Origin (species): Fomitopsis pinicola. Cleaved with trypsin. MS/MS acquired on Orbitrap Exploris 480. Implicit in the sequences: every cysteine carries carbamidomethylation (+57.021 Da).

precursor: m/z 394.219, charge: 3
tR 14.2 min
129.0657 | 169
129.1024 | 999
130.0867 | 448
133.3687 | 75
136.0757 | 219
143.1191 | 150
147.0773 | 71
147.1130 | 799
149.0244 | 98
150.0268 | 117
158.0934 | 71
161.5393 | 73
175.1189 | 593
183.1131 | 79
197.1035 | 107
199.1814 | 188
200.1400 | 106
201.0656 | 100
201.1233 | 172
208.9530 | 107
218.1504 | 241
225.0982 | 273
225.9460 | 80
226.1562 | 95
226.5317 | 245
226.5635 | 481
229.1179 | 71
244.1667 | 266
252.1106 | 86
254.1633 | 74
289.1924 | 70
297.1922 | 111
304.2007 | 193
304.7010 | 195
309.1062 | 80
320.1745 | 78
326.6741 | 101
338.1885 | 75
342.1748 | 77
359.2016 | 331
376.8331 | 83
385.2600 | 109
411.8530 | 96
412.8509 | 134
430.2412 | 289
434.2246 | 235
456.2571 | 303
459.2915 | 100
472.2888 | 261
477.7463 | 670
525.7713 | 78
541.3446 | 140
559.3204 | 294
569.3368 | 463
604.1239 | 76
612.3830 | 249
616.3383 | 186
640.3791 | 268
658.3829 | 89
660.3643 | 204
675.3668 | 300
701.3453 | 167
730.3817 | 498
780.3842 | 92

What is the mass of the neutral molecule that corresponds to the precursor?
Neutral mass = 3 × (m/z − 1.00728) = 1179.635 Da.

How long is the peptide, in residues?
Its length is 11 residues.

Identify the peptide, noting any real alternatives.
ILSHNSVAPSR (very strong)

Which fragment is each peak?
158.0934  y1-NH3+
175.1189  y1+
199.1814  a2+
326.6741  b6++
342.1748  y3-NH3+
359.2016  y3+
430.2412  y4+
434.2246  y8++
477.7463  y9++
525.7713  y10-NH3++
616.3383  y6+
730.3817  y7+

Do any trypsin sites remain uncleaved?
No.

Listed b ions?
b6.

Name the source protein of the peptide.
Enhancer of mRNA-decapping protein 4 WD40 repeat region domain-containing protein (FOMPIDRAFT_1026825, S8ESN7, Fomitopsis schrenkii), residues 1144 to 1154.

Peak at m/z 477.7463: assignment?
The peak at m/z 477.7463 is assigned to y9++, which represents the last 9 residues (SHNSVAPSR), charge 2+.